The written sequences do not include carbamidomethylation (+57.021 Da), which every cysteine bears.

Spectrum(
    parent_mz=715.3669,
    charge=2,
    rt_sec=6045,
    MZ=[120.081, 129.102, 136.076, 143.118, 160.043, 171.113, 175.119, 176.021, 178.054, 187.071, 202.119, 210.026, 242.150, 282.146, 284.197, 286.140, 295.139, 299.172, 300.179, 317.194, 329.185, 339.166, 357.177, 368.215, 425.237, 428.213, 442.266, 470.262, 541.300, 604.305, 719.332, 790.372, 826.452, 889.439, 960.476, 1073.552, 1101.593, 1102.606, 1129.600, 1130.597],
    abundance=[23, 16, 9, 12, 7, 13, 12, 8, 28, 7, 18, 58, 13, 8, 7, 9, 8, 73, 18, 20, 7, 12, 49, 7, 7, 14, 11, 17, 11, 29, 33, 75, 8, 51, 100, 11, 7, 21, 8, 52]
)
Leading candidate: ADIGIAVADATDAAR (confidence 99%)
Chemical formula: C59H100N18O23; Calculated mass: 1428.7209 Da; Precursor mass error: -1.1 ppm; Bond coverage: 9 of 14; Observed mass: 1428.719 Da
Fragment assignments: 143.118 (IG-CO internal), 171.113 (IG internal), 175.119 (y1), 187.071 (b2), 242.150 (GIA internal), 282.146 (b3-H2O), 284.197 (IGI internal), 286.140 (DIG internal), 317.194 (y3), 329.185 (a4), 339.166 (b4-H2O), 357.177 (b4), 442.266 (a5), 470.262 (b5), 541.300 (b6), 604.305 (y6), 719.332 (y7), 790.372 (y8), 889.439 (y9), 960.476 (y10), 1073.552 (y11)

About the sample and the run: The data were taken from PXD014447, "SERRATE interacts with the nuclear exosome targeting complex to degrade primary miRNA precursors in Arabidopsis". This sample is of Arabidopsis thaliana origin. Cleaved with trypsin. Instrument for these spectra: Q Exactive.